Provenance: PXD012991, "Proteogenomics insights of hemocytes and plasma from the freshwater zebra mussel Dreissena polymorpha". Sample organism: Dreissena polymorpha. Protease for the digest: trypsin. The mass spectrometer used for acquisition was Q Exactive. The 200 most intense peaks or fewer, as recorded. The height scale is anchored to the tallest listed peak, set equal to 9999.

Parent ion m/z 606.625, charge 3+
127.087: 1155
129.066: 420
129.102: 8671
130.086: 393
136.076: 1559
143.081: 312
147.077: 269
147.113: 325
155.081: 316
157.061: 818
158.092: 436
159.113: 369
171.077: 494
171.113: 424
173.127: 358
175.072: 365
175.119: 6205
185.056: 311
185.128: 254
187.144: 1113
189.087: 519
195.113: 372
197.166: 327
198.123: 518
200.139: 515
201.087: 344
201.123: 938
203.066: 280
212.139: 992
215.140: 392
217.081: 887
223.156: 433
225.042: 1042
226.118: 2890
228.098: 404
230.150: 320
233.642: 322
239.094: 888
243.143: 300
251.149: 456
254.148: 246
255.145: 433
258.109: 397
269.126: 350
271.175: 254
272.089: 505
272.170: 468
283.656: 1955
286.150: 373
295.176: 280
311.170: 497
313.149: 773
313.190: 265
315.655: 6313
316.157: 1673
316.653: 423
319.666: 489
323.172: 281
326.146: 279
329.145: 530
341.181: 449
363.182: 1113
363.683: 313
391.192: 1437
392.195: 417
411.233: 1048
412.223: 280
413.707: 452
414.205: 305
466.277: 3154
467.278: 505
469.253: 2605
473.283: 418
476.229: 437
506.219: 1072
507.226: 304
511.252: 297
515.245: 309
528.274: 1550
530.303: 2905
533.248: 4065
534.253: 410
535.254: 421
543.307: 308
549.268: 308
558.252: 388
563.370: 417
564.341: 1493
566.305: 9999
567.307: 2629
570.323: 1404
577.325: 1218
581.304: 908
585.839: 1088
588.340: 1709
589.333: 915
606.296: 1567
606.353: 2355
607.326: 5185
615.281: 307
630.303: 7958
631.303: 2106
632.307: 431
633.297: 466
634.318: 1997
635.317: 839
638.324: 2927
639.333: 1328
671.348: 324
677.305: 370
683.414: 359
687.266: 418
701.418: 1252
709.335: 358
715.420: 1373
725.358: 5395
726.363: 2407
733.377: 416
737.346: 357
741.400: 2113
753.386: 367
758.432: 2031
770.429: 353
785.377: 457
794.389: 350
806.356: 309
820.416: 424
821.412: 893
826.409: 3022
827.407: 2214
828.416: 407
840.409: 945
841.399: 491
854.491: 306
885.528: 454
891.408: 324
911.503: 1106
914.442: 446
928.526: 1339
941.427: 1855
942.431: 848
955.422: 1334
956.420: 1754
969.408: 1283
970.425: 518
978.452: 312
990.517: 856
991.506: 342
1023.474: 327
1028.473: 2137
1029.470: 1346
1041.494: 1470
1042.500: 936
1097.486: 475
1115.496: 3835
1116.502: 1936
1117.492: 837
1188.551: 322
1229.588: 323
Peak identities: y1 (175.12); y2 (272.17); y4 (476.23); y5 (533.25); y6 (630.30); y6 2+ (315.66); y9 (891.41); y10 (978.45); b2 (200.14); b3 (271.18); b5 (528.27); b7 (753.39); b8 (840.41); b11 (1041.49); b12 (1188.55); y1-NH3 (158.09); y2-NH3 (255.15); y5-CH4SO (469.25); y6-CH4SO (566.31); y6-CH4SO 2+ (283.66); y10-CH4SO (914.44); b3-NH3 (254.15); b3-H2O 2+ (127.09); b5-NH3 (511.25); b11-H2O (1023.47); internal PQS (313.15); internal AEQ (329.15); y6 2+ iso1 (316.16); y5 iso1 (534.25); y6-CH4SO iso1 (567.31); y6 iso1 (631.30); y6 iso2 (632.31); b11 iso1 (1042.50)
Proposed sequence: AKAEQPQSSGGFPGGM[Oxidation]PR
Est. probability: 99%
Formula: C76H120N24O26S
Calculated monoisotopic mass: 1816.8526 Da
Protein match: STI1 domain-containing protein (DPMN_115484, A0A9D4QSI4)
Residues: 116-133
Organism: Dreissena polymorpha